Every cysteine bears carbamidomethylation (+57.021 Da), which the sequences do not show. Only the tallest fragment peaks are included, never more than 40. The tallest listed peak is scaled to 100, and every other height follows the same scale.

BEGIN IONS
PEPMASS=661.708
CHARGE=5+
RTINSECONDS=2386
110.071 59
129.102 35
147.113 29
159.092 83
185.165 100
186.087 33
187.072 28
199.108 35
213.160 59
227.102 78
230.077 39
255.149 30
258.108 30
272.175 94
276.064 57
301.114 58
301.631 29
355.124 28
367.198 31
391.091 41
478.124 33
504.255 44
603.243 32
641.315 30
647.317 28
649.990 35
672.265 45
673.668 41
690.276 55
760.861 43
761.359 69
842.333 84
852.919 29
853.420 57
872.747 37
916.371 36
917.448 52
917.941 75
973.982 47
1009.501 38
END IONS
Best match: IVDCDSPEANDAALEALHYINTNHHHGYK
Match confidence: 90%
Modifications: only the fixed ones; Calculated mass: 3303.5003 Da; Intensity explained: 70%; Backbone bonds with an ion: 13 of 28; Residues the ladder does not order: I1-V2, D3-D5, P7-E8, A9-A12, A16-L17, H18-H24, G27-Y28
Peak annotations: 110.071 = imm H, 129.102 = y1-H2O, 147.113 = y1, 185.165 = a2, 186.087 = int. AN, 187.072 = int. DA, 199.108 = int. PE-CO, 213.160 = b2, 227.102 = int. PE, 230.077 = int. ND, 258.108 = int. DAA, 276.064 = int. DC, 301.114 = int. AND, 367.198 = y3, 391.091 = int. DCD, 478.124 = int. DCDS, 504.255 = y4, 603.243 = b5, 641.315 = y5, 672.265 = b6-H2O, 690.276 = b6, 760.861 = y12(2+), 761.359 = y12(2+) 13C, 852.919 = y14(2+), 853.420 = y14(2+) 13C, 916.371 = b8, 917.448 = y15(2+), 973.982 = y16(2+), 1009.501 = y17(2+)

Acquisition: Source organism: Xenopus laevis. Recorded for this sample: material: calvaria bone (frontoparietal); time: stage NF60 (metamorphic tadpole). Digestion enzyme: trypsin. The fragmentation method was HCD, and the measurements were made on Q Exactive HF-X.